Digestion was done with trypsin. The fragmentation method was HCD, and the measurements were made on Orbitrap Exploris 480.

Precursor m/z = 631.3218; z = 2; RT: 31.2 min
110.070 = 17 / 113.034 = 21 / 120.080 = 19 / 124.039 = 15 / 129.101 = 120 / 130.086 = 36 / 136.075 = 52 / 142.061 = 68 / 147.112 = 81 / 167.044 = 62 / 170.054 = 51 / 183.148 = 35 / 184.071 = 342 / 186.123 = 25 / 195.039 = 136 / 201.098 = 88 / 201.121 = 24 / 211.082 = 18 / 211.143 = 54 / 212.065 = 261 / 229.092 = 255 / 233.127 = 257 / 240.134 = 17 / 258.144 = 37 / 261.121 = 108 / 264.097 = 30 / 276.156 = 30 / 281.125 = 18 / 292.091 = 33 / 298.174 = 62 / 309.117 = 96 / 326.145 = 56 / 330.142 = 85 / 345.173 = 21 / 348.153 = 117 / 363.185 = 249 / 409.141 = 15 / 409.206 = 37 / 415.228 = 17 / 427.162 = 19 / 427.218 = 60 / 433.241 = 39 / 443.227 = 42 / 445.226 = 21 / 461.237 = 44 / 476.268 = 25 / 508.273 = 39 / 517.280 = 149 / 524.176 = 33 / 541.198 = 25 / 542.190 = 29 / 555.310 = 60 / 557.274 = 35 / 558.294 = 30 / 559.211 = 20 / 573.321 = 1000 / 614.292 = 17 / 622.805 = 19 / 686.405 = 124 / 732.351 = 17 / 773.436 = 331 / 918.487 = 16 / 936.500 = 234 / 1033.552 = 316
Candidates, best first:
1. NNPYSIPISEK (high, 99%)
Calculated monoisotopic mass: 1260.6350 Da
Error: -4.7 ppm
Matched intensity: 79%
Backbone bonds with an ion: 9 of 10
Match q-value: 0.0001
Observed mass: 1260.629 Da
Ion assignments:
- y1-18, 129.101
- y1-17, 130.086
- imm(Y), 136.075
- y1, 147.112
- IP-28 internal, 183.148
- a2, 201.098
- SI internal, 201.121
- b2-18, 211.082
- IP internal, 211.143
- b2-17, 212.065
- b2, 229.092
- PY-28 internal, 233.127
- y2-18, 258.144
- PY internal, 261.121
- y2, 276.156
- SIP internal, 298.174
- b3-17, 309.117
- b3, 326.145
- PYS-18 internal, 330.142
- y3-18, 345.173
- PYS internal, 348.153
- y3, 363.185
- PISE internal, 427.218
- PYSI internal, 461.237
- y4, 476.268
- y9-18^2, 508.273
- y9^2, 517.280
- y5-18, 555.310
- b5-17, 559.211
- y5, 573.321
- p-17^2, 622.805
- y6, 686.405
- y7, 773.436
- y8-18, 918.487
- y8, 936.500
- y9, 1033.552